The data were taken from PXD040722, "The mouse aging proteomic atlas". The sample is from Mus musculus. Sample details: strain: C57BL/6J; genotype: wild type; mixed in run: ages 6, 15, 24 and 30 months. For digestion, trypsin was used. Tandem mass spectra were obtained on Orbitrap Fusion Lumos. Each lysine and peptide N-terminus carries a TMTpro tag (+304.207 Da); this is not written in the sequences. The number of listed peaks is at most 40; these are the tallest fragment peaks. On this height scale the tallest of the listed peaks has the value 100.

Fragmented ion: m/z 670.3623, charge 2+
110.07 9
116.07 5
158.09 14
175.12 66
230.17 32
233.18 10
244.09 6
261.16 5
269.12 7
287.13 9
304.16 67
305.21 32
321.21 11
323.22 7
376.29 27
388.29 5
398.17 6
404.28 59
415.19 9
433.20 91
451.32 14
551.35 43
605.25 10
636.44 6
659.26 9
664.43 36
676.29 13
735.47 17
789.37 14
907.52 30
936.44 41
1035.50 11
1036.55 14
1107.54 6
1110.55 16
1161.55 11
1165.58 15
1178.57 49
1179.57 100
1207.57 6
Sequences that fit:
  VFIAGDEER [99%]
Mods: only the fixed ones; Theoretical neutral mass: 1338.7104 Da; Share of listed intensity explained: 66%; Bonds covered: 7 of 8; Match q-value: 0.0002; From protein: Inactive tyrosine-protein kinase 7 (Ptk7, Q8BKG3); Location: 324-332; Species: Mus musculus; Precursor neutral mass: 1338.710 Da
Ions assigned: 158.09 (y1-NH3) | 175.12 (y1) | 244.09 (AGD internal) | 261.16 (FI internal) | 287.13 (y2-NH3) | 304.16 (y2) | 305.21 (whole tag) | 376.29 (a1) | 404.28 (b1) | 415.19 (y3-H2O) | 433.20 (y3) | 551.35 (b2) | 605.25 (y5) | 636.44 (a3) | 659.26 (y6-NH3) | 664.43 (b3) | 676.29 (y6) | 735.47 (b4) | 789.37 (y7) | 907.52 (b6) | 936.44 (y8) | 1036.55 (b7)